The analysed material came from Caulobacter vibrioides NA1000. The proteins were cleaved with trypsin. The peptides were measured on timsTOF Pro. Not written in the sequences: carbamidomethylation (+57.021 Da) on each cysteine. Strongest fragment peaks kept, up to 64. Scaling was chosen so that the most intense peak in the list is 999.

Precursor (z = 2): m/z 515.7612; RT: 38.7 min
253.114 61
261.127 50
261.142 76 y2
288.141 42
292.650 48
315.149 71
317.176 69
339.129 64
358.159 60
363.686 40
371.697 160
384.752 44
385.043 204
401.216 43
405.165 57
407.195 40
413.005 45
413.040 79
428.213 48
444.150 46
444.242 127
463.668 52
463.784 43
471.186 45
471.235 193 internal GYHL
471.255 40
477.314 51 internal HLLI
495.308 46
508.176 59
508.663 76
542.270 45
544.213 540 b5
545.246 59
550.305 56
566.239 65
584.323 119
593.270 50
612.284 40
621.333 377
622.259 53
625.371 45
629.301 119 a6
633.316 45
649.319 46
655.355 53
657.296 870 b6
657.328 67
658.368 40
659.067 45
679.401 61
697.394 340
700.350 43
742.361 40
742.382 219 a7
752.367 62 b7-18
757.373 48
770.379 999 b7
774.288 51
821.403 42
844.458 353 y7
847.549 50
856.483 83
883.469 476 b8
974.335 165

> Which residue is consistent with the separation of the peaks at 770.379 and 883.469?
The spacing of 113.090 matches leucine or isoleucine (L/I), whose residue mass is 113.084.

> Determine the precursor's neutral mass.
Multiplying (m/z − 1.00728) by 2 gives a neutral mass of 1029.508 Da.

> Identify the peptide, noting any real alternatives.
DAGYHLLIE (confident, 98%)

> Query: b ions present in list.
b5, b6, b7 and b8.

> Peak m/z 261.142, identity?
m/z 261.142 is identified as y2, representing the last 2 residues (IE), charge 1+.

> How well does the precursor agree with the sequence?
Using the theoretical m/z of 515.7638, one obtains an error of -5.1 ppm.

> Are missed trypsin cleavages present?
The peptide contains none.